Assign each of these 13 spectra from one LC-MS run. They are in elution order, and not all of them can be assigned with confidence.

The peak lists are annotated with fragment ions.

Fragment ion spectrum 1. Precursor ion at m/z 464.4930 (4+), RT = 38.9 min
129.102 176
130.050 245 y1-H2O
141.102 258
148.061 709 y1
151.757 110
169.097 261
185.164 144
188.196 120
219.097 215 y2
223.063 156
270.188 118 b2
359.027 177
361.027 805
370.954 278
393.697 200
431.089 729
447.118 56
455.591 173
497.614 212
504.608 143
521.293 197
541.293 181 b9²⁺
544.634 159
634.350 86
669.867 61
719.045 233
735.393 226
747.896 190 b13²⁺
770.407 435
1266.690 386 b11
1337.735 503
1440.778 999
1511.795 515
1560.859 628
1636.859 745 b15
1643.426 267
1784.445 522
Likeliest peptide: RLTERPAQEGKMPAAAE, 90%
PTMs: none
Neutral mass: 1853.943 Da

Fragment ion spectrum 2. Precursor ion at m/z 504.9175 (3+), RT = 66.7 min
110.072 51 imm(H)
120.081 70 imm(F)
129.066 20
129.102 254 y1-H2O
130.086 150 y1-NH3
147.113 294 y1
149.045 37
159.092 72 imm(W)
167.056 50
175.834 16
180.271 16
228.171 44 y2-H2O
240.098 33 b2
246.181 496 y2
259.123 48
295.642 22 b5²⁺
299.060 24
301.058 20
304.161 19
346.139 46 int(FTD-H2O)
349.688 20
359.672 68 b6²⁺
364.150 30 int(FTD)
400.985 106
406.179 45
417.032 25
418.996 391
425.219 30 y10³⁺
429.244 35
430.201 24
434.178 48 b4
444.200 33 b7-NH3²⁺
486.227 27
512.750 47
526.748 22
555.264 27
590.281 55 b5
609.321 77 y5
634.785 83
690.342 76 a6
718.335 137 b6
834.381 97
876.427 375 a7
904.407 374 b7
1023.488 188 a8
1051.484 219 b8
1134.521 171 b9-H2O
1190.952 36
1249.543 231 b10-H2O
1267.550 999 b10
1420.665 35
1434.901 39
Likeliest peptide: (pyro)-QQGHRQWFTDVK, 99%
PTMs: cyclisation to pyroglutamate on the N-terminus
Neutral mass: 1511.731 Da

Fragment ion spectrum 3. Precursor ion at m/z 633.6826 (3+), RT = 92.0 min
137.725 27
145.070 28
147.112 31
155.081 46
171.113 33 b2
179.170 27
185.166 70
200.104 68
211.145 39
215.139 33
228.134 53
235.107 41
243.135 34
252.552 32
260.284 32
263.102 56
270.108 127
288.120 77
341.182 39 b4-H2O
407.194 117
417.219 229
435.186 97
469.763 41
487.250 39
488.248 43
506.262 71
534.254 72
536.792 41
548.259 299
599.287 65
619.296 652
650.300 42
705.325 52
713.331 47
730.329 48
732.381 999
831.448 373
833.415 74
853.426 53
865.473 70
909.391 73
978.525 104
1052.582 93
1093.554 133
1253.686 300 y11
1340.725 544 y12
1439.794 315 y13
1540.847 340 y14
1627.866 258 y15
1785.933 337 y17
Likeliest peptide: LGTSTVSPIELENAVRGR, 90%
PTMs: none
Neutral mass: 1898.026 Da
Likely interfering peptide: ATDFVLAMGQGR/2 at m/z 633.32, with 288.120 = b3 | 417.219 = y4 | 435.186 = b4 | 534.254 = b5 | 548.259 = y5 | 619.296 = y6 | 732.381 = y7 | 831.448 = y8

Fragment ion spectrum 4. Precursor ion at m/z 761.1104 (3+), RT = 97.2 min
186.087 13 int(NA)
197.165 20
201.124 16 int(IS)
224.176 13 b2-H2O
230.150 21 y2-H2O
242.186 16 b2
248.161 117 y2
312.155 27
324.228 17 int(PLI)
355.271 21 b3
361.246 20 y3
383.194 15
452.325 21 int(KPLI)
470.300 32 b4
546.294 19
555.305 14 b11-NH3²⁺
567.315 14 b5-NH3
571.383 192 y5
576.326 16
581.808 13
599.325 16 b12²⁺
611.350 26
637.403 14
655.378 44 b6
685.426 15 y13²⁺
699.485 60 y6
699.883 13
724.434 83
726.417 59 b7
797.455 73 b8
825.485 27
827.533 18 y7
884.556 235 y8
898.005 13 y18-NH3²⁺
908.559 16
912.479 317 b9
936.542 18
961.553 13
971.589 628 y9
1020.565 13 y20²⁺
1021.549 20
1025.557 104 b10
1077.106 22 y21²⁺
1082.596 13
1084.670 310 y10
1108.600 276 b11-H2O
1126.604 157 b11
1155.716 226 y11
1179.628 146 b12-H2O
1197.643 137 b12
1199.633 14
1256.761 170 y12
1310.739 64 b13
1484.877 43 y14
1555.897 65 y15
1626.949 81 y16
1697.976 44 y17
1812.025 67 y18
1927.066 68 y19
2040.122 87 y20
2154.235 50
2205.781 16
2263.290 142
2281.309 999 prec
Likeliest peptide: KLLDNAAADLTAISGQKPLITK, 99%
PTMs: none
Neutral mass: 2280.309 Da

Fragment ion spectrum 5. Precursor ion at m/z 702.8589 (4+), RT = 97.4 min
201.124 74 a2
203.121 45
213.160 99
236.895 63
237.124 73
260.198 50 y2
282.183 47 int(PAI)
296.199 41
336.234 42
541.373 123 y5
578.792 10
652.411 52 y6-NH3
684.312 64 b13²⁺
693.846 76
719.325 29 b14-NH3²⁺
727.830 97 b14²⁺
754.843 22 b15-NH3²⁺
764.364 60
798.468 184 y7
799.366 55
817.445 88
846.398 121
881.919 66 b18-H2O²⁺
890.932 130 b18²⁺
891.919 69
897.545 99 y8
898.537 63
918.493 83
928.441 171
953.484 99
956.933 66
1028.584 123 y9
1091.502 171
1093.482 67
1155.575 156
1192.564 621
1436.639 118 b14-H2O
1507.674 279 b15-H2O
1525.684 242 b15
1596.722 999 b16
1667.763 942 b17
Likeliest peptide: LDEGHRSGITDADSAAALMVEQPAIIK, 90%
PTMs: none
Neutral mass: 2807.406 Da

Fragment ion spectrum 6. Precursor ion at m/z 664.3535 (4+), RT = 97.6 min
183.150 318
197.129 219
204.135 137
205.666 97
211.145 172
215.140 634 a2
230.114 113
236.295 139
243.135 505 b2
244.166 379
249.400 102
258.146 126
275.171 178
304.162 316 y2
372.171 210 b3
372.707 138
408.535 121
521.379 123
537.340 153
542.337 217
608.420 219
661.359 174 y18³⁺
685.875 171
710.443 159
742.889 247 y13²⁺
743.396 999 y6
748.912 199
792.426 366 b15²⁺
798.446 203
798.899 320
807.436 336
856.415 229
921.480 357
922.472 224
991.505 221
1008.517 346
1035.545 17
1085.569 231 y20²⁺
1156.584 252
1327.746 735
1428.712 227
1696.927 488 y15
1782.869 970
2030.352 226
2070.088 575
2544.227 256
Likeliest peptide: LEEITSGDLIVDGLKVNDPKVDER, 90%
PTMs: none
Neutral mass: 2653.385 Da
Likely interfering peptide: VKAPVIVQFSNGGASFIAGK/3 at m/z 664.04, with 204.135 = y2 | 275.171 = y3 | 807.436 = y9 | 921.480 = y10 | 1008.517 = y11

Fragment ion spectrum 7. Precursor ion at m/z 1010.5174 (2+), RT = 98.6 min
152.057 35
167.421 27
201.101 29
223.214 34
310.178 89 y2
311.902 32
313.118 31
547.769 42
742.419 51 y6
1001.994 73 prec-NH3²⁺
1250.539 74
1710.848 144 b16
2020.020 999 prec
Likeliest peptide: (pyro)-QIDANQGGNQRITAFIYK, 60%
Neutral mass: 2019.020 Da

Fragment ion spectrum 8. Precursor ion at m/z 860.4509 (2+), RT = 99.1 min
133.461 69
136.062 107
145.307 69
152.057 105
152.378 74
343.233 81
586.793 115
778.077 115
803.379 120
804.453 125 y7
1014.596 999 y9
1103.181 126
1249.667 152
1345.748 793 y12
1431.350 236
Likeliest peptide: TGSEPSFPIQTLSVTR, 60%
Neutral mass: 1718.887 Da

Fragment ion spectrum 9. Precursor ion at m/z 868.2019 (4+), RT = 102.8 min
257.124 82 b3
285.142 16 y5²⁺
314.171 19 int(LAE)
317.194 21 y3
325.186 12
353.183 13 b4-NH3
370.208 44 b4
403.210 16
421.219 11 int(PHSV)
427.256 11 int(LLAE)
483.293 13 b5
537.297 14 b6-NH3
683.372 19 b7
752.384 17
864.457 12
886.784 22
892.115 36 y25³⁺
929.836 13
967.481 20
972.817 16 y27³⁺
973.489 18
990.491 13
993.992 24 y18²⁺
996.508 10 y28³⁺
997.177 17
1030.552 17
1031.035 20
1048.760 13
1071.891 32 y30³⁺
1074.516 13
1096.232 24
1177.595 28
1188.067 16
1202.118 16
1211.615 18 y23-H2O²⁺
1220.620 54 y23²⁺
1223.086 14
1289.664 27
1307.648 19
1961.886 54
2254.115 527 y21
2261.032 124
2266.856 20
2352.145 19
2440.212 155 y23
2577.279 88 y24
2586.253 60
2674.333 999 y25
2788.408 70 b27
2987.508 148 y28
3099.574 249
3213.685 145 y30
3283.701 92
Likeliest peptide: NAALLAEIPHSVPAVTVNRLC(cam)GSSMQALHDAAR, 90%
PTMs: carbamidomethylation on C21
Neutral mass: 3468.778 Da

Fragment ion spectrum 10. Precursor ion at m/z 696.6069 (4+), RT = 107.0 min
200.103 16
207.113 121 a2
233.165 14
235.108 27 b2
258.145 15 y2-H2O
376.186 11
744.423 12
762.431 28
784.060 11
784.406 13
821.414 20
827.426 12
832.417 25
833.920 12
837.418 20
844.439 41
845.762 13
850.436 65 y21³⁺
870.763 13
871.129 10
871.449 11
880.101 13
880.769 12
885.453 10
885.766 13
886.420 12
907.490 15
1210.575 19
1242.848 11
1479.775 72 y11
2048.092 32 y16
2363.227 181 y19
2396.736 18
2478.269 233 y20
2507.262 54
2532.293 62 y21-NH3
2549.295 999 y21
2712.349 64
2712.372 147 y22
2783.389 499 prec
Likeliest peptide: AYADTVDRLLGEERPFRFIEEEK, 90%
PTMs: none
Neutral mass: 2782.398 Da

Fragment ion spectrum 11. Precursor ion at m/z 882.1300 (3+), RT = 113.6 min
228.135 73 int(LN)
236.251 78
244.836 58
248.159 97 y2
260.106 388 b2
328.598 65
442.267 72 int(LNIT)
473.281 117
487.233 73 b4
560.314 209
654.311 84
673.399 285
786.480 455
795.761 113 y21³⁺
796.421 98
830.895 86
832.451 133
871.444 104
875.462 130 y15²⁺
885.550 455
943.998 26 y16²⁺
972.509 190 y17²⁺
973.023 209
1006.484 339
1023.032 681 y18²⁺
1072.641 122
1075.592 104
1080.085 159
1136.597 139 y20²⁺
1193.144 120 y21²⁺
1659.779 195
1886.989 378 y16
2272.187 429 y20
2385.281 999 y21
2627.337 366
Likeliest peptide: MQLNITGHNVEITEALREFVTTK, 90%
PTMs: none
Neutral mass: 2643.368 Da
Likely interfering peptide: IKGFSGEDATPALEGADVVLISAGVAR/3 at m/z 881.81, with 473.281 = y5 | 560.314 = y6 | 673.399 = y7 | 786.480 = y8 | 885.550 = y9 | 1006.484 = b10 | 1659.779 = b17

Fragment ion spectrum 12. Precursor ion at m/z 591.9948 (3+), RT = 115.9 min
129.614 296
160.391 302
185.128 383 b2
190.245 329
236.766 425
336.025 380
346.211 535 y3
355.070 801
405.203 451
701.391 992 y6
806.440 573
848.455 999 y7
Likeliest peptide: IAIVNMGNLFQQVAQK, 90%
PTMs: none
Neutral mass: 1772.963 Da

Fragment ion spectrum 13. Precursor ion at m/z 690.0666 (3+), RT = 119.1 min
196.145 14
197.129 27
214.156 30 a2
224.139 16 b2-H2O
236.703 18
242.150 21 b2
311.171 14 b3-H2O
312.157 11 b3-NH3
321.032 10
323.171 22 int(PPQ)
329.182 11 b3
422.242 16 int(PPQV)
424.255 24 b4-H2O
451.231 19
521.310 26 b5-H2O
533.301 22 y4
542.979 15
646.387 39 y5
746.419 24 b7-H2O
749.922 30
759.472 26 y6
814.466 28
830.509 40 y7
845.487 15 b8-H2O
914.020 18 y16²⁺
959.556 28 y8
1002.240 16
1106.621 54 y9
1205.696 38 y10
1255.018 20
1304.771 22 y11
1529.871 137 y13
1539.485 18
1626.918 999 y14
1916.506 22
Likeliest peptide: QLSLPPQVVFEAILTREK, 99%
PTMs: none
Neutral mass: 2067.178 Da

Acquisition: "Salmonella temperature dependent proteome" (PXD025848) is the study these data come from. Sample origin: Salmonella enterica subsp. enterica serovar Typhimurium str. 14028S. The sample: strain: 14028s (NCTC 12023); genotype: wild type; material: whole cell lysate; treatment: growth temperature 20 °C; medium: LB medium. The sample was digested using trypsin. Mass spectrometer: Q Exactive.